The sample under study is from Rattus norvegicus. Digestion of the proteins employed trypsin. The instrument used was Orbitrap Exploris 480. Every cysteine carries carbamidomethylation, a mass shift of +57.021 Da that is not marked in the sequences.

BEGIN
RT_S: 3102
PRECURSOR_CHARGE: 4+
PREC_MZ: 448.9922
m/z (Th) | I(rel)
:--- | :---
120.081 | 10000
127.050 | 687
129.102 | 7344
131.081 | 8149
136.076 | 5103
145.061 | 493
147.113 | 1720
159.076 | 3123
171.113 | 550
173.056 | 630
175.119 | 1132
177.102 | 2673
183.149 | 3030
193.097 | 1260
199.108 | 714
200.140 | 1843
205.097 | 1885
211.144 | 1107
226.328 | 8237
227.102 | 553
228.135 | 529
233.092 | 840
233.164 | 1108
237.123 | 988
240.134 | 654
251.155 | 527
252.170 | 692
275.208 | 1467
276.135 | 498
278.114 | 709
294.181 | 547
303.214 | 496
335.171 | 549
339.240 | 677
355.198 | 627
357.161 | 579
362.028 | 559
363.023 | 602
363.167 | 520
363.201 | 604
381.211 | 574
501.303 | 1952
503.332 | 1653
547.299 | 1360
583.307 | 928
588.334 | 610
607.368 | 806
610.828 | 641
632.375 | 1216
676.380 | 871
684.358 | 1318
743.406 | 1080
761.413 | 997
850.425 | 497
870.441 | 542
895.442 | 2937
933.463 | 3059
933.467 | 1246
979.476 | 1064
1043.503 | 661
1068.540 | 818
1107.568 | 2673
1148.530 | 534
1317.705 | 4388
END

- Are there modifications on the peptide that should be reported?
  Modifications to report: none.

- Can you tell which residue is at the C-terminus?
  It is lysine (K).

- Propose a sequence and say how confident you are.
  SAGFIPIKEDFSPEKK (almost certain, 99%)

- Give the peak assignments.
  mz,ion
120.081,immonium F
131.081,a2
129.102,y1-H2O
1317.705,y11
159.076,b2
1107.568,y9
501.303,y4
147.113,y1
275.208,y2
979.476,y8
583.307,int PIKED
339.240,int PIK
610.828,y10(2+)
355.198,int PEK
588.334,y5
335.171,a4
251.155,y4(2+)
363.167,b4
276.135,int AGF
850.425,y7

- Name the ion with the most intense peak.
  At m/z 120.081 the ion is immonium F, which denotes the immonium ion of phenylalanine.

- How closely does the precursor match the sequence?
  By calculation the m/z is 448.9925, which means an error of -0.6 ppm.